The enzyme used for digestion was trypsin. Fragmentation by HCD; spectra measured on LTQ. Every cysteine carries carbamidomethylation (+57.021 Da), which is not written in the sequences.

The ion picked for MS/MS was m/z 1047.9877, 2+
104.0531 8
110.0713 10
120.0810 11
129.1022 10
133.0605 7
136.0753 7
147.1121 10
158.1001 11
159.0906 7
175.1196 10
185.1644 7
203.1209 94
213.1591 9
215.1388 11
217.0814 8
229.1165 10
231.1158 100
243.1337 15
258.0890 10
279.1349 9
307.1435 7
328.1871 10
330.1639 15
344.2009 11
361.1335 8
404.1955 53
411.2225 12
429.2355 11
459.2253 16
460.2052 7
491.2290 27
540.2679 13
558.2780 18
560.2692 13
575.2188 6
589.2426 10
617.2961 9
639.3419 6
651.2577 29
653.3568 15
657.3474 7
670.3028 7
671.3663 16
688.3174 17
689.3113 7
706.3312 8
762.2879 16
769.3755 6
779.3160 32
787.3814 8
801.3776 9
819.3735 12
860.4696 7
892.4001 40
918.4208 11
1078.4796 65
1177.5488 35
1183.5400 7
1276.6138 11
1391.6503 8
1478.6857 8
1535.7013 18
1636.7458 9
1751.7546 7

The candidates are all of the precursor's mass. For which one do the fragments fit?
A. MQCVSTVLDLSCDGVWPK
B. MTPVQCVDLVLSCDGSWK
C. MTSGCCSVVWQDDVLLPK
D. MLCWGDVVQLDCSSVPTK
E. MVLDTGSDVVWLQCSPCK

Choice E (MVLDTGSDVVWLQCSPCK).

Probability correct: 0.99
What each peak is: 147.11 = y1, 307.14 = y2, 404.20 = y3, 491.23 = y4, 651.26 = y5, 779.32 = y6, 892.40 = y7, 1078.48 = y8, 1177.55 = y9, 1276.61 = y10, 1391.65 = y11, 1478.69 = y12, 1535.70 = y13, 1636.75 = y14, 1751.75 = y15, 231.12 = b2, 344.20 = b3, 459.23 = b4, 560.27 = b5, 617.30 = b6, 918.42 = b9, 129.10 = y1-H2O, 762.29 = y6-NH3, 203.12 = a2, 185.16 = int(VL-CO), 213.16 = int(VL), 217.08 = int(DT), 229.12 = int(LD), 258.09 = int(PC), 328.19 = int(VLD), 330.16 = int(LDT), 361.13 = int(DTGS), 429.24 = int(VLDT), 104.05 = immonium M, 159.09 = immonium W